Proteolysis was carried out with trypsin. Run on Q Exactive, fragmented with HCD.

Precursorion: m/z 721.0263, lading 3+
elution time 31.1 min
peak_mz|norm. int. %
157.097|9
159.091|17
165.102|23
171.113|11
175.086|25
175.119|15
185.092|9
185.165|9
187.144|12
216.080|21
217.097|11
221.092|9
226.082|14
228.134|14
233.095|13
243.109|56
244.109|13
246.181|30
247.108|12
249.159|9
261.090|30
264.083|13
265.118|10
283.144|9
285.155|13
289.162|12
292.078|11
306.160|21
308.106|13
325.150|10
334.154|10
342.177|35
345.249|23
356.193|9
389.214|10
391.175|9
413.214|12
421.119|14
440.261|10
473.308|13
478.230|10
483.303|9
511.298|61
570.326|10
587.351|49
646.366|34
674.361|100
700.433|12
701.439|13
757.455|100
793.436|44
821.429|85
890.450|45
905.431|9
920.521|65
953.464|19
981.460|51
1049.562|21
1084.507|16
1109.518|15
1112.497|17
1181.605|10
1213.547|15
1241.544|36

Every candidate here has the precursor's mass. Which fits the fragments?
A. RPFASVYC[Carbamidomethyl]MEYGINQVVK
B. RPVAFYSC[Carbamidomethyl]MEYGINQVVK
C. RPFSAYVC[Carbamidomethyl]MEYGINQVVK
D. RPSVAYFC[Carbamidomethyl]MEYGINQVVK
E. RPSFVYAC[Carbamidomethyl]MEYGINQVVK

The peptide is RPSVAYFC[Carbamidomethyl]MEYGINQVVK (D). b and y ions matched to peaks: 12 for A, 12 for B, 12 for C, 15 for D and 12 for E.

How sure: 99%
Labelled peaks:
157.097: internal-PS-CO
171.113: internal-VA
185.092: internal-PS
221.092: internal-YG
228.134: internal-IN
233.095: internal-ME-CO
243.109: internal-NQ
246.181: y2+
261.090: internal-ME
264.083: internal-C[Carbamidomethyl]M-CO
285.155: internal-GIN
292.078: internal-C[Carbamidomethyl]M
308.106: internal-FC[Carbamidomethyl]
342.177: internal-NQV
345.249: y3+
356.193: internal-INQ
413.214: internal-GINQ
421.119: internal-C[Carbamidomethyl]ME
440.261: b4+
473.308: y4+
483.303: a5+
511.298: b5+
570.326: y5-NH3+
587.351: y5+
646.366: a6+
674.361: b6+
700.433: y6+
757.455: y7+
793.436: a7+
821.429: b7+
920.521: y8+
953.464: a8+
981.460: b8+
1049.562: y9+
1084.507: a9+
1112.497: b9+
1213.547: a10+
1241.544: b10+
Probable co-eluting peptide: FWGFGSDGTVGANK (2+, m/z 721.84): b2+ 334.154, y4+ 389.214, b3+ 391.175, y10+ 905.431, y12+ 1109.518